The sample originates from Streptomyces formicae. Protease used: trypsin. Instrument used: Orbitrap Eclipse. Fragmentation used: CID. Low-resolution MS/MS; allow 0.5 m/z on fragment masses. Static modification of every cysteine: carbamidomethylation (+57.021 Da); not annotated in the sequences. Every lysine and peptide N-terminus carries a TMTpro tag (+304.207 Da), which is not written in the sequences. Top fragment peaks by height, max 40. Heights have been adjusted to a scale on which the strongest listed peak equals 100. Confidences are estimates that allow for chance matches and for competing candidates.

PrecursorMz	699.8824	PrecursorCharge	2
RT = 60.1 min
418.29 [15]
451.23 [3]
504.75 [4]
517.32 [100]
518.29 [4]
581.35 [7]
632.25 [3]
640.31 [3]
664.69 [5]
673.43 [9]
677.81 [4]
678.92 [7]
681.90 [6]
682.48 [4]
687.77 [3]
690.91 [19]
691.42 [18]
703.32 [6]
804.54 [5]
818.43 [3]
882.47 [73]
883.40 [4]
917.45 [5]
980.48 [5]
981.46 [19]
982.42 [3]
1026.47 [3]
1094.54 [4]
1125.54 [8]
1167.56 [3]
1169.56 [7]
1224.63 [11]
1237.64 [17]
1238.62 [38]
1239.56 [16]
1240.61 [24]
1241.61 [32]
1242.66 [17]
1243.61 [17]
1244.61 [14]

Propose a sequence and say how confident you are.
LYDADSGVVR
Estimated confidence: 99%

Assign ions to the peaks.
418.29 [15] b1
451.23 [3] ?
504.75 [4] ?
517.32 [100] y5
518.29 [4] y5 M+1
581.35 [7] b2
632.25 [3] y6
640.31 [3] ?
664.69 [5] ?
673.43 [9] ?
677.81 [4] ?
678.92 [7] ?
681.90 [6] ?
682.48 [4] ?
687.77 [3] ?
690.91 [19] p-H2O++
691.42 [18] ?
703.32 [6] y7
804.54 [5] ?
818.43 [3] y8
882.47 [73] b5
883.40 [4] b5 M+1
917.45 [5] ?
980.48 [5] ?
981.46 [19] y9
982.42 [3] y9 M+1
1026.47 [3] b7
1094.54 [4] ?
1125.54 [8] b8
1167.56 [3] ?
1169.56 [7] ?
1224.63 [11] b9
1237.64 [17] ?
1238.62 [38] ?
1239.56 [16] ?
1240.61 [24] ?
1241.61 [32] ?
1242.66 [17] ?
1243.61 [17] ?
1244.61 [14] ?

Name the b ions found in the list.
b1, b2, b5, b7, b8 and b9.

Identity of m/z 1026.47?
You are looking at b7 at m/z 1026.47, which corresponds to the first 7 residues (LYDADSG), charge 1+.

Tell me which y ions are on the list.
y5, y6, y7, y8 and y9.

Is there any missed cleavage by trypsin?
Count: 0.